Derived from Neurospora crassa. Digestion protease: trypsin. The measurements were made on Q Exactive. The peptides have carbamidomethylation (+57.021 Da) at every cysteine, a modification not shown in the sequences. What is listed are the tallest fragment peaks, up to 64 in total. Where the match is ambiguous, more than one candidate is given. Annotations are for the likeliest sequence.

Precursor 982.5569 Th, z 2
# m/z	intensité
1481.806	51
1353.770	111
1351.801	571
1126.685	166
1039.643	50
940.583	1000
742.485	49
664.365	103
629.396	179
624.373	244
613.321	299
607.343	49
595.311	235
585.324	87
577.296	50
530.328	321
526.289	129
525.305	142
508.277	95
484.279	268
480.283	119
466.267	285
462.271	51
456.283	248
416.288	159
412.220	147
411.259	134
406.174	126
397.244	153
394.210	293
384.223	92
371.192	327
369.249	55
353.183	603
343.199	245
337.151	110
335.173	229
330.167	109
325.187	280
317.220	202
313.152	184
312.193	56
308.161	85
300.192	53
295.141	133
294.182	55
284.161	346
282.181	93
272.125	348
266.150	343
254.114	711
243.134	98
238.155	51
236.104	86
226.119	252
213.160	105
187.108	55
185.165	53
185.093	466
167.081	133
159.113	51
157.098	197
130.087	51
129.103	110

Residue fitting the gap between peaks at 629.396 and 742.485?
The gap amounts to 113.089; the matching residue is leucine or isoleucine (L/I) at residue mass 113.084.

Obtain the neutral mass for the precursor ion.
1963.099 Da, where the mass equals 2 times (m/z − 1.00728).

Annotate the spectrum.
317.22 y_3; 416.29 y_4; 530.33 y_5; 629.40 y_6; 742.49 y_7; 940.58 y_9; 1039.64 y_10; 1126.69 y_11; 1351.80 y_13; 185.09 b_2; 272.13 b_3; 371.19 b_4; 484.28 b_5; 613.32 b_6; 129.10 y_1-H2O; 130.09 y_1-NH3; 300.19 y_3-NH3; 167.08 b_2-H2O; 254.11 b_3-H2O; 353.18 b_4-H2O; 466.27 b_5-H2O; 595.31 b_6-H2O; 157.10 a_2; 343.20 a_4; 456.28 a_5; 585.32 a_6; 159.11 int(SV-CO); 185.17 int(VL-CO); 187.11 int(SV); 213.16 int(VL); 226.12 int(PQ); 243.13 int(LE); 266.15 int(PSV-H2O); 284.16 int(PSV); 294.18 int(PTL-H2O); 295.14 int(PQS-H2O); 312.19 int(PTL); 313.15 int(PQS); 384.22 int(NVGL); 397.24 int(PSVL); 411.26 int(VPTL); 412.22 int(PQSV); 525.31 int(PTLVN); 526.29 int(PSVLE); 624.37 int(PTLVNV)

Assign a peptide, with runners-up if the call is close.
SPSVLEPQSVPTLVNVGLK (99%)

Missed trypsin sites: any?
The peptide contains none.

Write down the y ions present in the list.
y3, y4, y5, y6, y7, y9, y10, y11 and y13.

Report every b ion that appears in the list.
b2, b3, b4, b5 and b6.